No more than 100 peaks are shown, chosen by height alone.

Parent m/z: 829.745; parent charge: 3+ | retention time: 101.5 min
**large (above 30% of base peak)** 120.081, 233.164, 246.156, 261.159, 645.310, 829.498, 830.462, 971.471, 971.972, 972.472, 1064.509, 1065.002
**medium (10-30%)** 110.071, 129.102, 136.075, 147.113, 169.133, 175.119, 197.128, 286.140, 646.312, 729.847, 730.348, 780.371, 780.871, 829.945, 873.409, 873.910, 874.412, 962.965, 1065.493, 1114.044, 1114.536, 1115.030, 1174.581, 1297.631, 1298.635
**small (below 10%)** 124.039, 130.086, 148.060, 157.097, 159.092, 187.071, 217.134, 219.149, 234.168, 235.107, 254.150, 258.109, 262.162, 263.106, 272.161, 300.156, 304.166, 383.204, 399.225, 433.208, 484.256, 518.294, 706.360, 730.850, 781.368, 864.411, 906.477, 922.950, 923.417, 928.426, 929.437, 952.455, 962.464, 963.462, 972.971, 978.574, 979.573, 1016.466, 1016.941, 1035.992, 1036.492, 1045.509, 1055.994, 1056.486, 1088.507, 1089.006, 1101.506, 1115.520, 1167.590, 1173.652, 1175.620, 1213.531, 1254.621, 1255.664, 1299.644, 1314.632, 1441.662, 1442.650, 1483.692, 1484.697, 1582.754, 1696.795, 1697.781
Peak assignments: y16++ at 971.471, y16++ M+1 at 971.972, y2 at 246.156, a2 at 233.164, y5 at 645.310, b2 at 261.159, immonium F at 120.081, y16++ M+2 at 972.472, y18++ M+1 at 1065.002, y18++ at 1064.509, y19++ M+1 at 1114.536, int. VG-CO at 129.102, y14++ at 873.409, y19++ at 1114.044, y14++ M+1 at 873.910, y12++ at 729.847, y5 M+1 at 646.312, y19++ M+2 at 1115.030, y13++ at 780.371, int. PV-CO at 169.133, immonium Y at 136.075, y1 at 175.119, immonium H at 110.071, y12++ M+1 at 730.348, int. VGE at 286.140, y16-NH3++ at 962.965, int. PV at 197.128, y14++ M+2 at 874.412, y13++ M+1 at 780.871, y8 at 928.426, y16++ M+3 at 972.971, int. GE at 187.071, a2 M+1 at 234.168, y16-NH3++ M+1 at 963.462, y16-H2O++ at 962.464, y12-NH3 at 1441.662, b2 M+1 at 262.162, immonium W at 159.092, y18-NH3++ at 1055.994, y15++ at 922.950, y17++ at 1035.992, y17++ M+1 at 1036.492, int. VG at 157.097, int. PVW at 383.204, y12++ M+2 at 730.850, y8 M+1 at 929.437, int. FVG at 304.166, y13++ M+2 at 781.368, int. FVGE at 433.208, int. PVWT at 484.256, y14-H2O++ at 864.411
Likeliest peptide: LFVGEPVWTPYNRPADHFDAR
P(correct): 99%
Next best: none close
Modifications: none | Chemical formula: C116H163N31O31 | Intensity explained: 73% | Cleavages seen: 12 of 20 | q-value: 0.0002 | Stretches of unproven order: L1-F2, P10-R13, P14-D16, H17-D19

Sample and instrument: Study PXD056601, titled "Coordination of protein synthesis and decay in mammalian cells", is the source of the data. Source organism: Mus musculus. Peptides were generated by digestion with trypsin. MS/MS on Orbitrap Exploris 480, fragmentation by HCD.